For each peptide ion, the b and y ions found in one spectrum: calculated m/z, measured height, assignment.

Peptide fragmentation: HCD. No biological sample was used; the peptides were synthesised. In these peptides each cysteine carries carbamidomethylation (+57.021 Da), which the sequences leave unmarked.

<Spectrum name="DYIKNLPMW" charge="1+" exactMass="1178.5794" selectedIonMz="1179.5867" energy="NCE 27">
<Mz>279.098 392.182 433.190 634.320 747.404 788.412 844.456 975.497</Mz>
<height>25.00 18.99 20.00 45.00 100.00 18.01 9.00 15.00</height>
<annotation>"b2" "b3" "y3" "b5" "b6" "y6" "b7" "b8"</annotation>
</Spectrum>

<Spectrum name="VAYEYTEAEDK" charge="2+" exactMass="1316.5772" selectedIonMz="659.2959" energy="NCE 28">
<Mz>147.113 171.113 262.140 334.176 391.182 428.190 462.219 463.219 574.243 591.262 626.282 692.310 855.373 856.372 984.416 1147.479 1218.516</Mz>
<height>3.00 42.99 11.00 18.01 7.00 2.00 18.01 13.00 21.00 15.00 2.00 43.99 100.00 36.01 56.98 75.00 28.00</height>
<annotation>"y1" "b2" "y2" "b3" "y3" "y7++" "y4" "b4" "y9++" "y5" "b5" "y6" "y7" "b7" "y8" "y9" "y10"</annotation>
</Spectrum>

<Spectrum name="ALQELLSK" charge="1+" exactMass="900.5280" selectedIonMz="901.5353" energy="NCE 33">
<Mz>147.113 185.128 234.145 313.187 347.229 442.230 555.314 589.356 668.398 717.414 755.430 830.498</Mz>
<height>7.00 18.01 18.99 100.00 34.01 17.00 48.00 29.00 11.00 12.00 3.00 3.00</height>
<annotation>"y1" "b2" "y2" "b3" "y3" "b4" "b5" "y5" "b6" "y6" "b7" "y7"</annotation>
</Spectrum>

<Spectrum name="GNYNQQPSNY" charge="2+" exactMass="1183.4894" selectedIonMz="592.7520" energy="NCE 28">
<Mz>172.072 182.081 296.124 335.135 383.156 449.178 480.209 577.237 608.267 705.295 736.326 850.369 889.380 1003.423</Mz>
<height>11.00 26.00 21.00 8.00 8.00 7.00 100.00 25.00 16.00 28.00 2.00 13.00 3.00 7.00</height>
<annotation>"b2" "y1" "y2" "b3" "y3" "b4" "y4" "b5" "y5" "b6" "y6" "y7" "b8" "b9"</annotation>
</Spectrum>

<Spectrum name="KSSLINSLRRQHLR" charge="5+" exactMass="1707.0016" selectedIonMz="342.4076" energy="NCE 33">
<Mz>175.119 213.135 216.134 288.203 303.166 355.214 355.884 393.899 416.250 425.262 431.593 469.288 553.320 590.344</Mz>
<height>58.98 2.00 10.00 17.00 15.00 5.00 10.00 100.00 16.00 14.00 62.01 8.00 5.00 5.00</height>
<annotation>"y1" "y3++" "b2" "y2" "b3" "y5++" "y8+++" "y9+++" "b4" "y3" "y10+++" "y11+++" "y4" "y9++"</annotation>
</Spectrum>